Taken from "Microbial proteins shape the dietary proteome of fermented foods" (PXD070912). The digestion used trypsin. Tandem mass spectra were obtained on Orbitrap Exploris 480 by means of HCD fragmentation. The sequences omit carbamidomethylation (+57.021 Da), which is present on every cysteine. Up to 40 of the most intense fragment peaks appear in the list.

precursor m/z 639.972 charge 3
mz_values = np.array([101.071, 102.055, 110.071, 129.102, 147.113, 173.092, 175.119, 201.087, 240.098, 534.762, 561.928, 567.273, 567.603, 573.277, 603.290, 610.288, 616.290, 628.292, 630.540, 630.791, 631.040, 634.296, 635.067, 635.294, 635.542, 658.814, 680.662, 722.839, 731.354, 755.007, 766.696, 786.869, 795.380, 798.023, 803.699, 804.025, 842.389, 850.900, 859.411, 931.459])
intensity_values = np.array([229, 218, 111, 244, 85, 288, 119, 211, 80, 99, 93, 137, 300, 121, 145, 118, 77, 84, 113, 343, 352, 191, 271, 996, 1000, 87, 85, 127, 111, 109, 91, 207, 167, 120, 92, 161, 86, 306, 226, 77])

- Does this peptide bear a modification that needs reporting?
  No, there is none to report.

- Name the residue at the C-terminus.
  Arginine, R.

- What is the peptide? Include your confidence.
  AEQQQQHHQEDQQKR (secure)

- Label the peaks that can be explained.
    850.900 y13-NH3++
  173.092 a2+
  101.071 imm. Q
  859.411 y13++
  102.055 imm. E
  201.087 b2+
  786.869 y12-NH3++
  634.296 precursor-NH3+++
  795.380 y12++
  603.290 y9++
  722.839 y11-NH3++
  573.277 y13+++
  175.119 y1+
  110.071 imm. H
  731.354 y11++
  534.762 y8++
  658.814 y10-NH3++
  616.290 y14+++
  931.459 y7+